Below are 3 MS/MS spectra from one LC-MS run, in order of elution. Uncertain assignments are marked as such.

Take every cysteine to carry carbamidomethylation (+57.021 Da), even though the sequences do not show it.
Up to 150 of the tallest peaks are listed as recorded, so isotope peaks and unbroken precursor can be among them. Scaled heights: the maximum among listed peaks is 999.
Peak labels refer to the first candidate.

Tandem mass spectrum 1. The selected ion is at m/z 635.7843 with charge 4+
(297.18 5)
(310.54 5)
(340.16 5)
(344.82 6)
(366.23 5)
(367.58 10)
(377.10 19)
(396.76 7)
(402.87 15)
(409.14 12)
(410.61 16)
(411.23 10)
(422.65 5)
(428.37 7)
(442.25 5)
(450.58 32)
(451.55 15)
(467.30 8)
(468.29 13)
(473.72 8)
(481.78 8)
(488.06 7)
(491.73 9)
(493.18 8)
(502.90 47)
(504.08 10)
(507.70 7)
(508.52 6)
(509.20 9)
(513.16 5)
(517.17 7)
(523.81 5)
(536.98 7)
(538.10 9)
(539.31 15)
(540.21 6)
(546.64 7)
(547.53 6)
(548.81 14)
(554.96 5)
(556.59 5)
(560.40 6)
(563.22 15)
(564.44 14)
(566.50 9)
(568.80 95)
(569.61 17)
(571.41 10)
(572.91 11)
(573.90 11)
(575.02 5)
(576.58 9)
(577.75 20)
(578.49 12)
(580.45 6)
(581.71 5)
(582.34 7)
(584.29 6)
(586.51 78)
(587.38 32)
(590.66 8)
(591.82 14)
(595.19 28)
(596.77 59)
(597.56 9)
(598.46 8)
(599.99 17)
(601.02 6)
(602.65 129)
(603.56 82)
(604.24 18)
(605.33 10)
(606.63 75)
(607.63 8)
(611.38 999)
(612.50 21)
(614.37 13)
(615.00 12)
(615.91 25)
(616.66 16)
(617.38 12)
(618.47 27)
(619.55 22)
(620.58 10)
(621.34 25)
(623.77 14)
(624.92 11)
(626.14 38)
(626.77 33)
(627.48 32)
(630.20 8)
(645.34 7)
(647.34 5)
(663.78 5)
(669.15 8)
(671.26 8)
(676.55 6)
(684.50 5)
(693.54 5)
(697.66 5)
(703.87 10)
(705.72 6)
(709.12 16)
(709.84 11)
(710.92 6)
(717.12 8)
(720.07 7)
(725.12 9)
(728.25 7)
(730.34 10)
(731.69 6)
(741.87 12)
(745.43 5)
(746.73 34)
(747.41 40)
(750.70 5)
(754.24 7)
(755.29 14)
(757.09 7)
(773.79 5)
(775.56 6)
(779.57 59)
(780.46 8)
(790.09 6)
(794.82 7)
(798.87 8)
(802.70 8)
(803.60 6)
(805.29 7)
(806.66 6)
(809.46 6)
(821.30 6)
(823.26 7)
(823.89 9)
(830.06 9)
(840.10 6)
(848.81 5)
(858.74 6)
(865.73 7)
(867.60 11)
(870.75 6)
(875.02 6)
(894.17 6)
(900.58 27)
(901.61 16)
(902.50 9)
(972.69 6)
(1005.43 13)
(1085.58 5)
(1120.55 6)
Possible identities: unknown
Observed mass: 2539.108 Da

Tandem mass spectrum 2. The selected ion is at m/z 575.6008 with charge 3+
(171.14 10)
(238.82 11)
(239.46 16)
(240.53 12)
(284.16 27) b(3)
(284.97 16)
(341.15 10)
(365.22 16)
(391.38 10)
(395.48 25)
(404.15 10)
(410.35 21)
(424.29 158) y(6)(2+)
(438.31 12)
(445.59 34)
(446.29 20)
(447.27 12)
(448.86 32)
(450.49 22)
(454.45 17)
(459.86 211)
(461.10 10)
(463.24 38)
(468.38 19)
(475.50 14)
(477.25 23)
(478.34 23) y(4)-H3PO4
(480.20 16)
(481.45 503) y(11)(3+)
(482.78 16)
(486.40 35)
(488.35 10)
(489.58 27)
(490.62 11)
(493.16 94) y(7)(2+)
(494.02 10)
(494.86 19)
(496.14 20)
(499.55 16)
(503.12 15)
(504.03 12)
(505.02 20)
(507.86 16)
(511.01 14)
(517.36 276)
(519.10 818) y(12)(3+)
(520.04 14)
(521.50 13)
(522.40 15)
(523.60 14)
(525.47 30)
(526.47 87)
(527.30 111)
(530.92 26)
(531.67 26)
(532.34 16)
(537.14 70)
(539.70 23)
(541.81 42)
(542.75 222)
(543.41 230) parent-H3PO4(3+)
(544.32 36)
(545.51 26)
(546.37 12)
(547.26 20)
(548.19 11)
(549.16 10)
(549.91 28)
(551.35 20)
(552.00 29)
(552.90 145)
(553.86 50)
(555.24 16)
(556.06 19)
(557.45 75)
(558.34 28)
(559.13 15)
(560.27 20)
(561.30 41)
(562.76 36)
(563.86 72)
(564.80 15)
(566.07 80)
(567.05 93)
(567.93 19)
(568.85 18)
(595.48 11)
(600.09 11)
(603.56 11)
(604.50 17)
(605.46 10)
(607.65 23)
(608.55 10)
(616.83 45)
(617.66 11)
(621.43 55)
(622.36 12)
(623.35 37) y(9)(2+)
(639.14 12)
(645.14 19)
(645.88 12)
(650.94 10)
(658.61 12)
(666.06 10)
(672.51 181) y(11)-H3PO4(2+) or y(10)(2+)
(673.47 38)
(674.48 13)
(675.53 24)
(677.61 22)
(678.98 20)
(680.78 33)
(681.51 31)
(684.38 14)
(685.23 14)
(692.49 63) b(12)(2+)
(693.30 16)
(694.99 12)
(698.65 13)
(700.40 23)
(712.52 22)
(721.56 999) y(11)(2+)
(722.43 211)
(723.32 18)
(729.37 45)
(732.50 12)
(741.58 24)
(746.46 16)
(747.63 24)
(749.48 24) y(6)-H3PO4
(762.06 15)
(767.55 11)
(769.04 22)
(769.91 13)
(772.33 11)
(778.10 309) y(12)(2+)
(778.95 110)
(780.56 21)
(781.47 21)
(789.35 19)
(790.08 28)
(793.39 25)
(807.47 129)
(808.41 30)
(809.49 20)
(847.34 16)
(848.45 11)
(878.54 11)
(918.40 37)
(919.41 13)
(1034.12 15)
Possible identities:
1. AVLPVTCHRDSFS(+79.97)R: very low
2. AVLPVTCHRDS(+79.97)FSR: very low
The peaks do not settle the modification site.
Observed mass: 1723.781 Da

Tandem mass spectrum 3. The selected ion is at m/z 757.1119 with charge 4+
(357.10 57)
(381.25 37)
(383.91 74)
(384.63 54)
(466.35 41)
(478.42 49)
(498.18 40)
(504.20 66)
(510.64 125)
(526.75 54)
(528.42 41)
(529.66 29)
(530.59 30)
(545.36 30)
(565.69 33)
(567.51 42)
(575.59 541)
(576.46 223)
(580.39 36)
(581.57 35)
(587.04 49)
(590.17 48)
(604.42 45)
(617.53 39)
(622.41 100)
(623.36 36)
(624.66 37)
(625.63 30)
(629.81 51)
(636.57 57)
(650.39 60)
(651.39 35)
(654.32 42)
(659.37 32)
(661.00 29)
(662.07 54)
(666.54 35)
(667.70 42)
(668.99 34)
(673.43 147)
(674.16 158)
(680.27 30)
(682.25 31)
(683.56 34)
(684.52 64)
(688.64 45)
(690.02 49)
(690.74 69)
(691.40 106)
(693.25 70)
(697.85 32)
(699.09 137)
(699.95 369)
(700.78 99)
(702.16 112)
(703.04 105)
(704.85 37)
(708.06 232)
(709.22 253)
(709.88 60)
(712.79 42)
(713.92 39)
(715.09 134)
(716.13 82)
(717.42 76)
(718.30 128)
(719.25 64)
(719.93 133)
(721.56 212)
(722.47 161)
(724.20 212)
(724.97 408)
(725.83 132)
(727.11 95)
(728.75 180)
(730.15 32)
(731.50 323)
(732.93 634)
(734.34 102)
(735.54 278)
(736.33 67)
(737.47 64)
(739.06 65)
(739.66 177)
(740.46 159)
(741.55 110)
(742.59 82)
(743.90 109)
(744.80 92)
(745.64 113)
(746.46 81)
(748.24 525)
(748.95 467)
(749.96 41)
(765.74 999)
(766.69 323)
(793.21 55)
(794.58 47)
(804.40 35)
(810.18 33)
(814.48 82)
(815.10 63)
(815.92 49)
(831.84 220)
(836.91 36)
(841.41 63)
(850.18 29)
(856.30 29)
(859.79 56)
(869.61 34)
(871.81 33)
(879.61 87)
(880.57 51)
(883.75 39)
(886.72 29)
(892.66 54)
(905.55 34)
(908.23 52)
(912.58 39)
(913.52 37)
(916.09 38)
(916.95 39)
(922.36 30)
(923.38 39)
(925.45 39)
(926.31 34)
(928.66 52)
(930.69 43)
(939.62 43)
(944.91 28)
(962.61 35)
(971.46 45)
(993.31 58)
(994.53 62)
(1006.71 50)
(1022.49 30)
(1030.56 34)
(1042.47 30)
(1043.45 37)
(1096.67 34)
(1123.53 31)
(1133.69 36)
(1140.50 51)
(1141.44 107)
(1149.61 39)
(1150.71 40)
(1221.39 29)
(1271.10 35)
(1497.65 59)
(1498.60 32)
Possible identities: no peptide assigned
Observed mass: 3024.418 Da

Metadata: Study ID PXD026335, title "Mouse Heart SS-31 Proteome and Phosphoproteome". The sample analysed here came from Mus musculus. Hearts ground in liquid nitrogen, lysed in 8 M urea, reduced, alkylated and trypsin-digested, then desalted on tC18. Phosphopeptides enriched by Fe-IMAC; nanoLC C18 90 min gradient on an Orbitrap Velos, top-20 CID data-dependent acquisition. Recorded for this sample: material: heart; extract: phosphopeptide enrichment (Fe-IMAC); method: LTQ Orbitrap Velos, CID ion trap MS/MS. Cleavage enzyme: trypsin. The spectra were recorded with CID fragmentation. Low-resolution MS/MS; allow 0.5 m/z on fragment masses.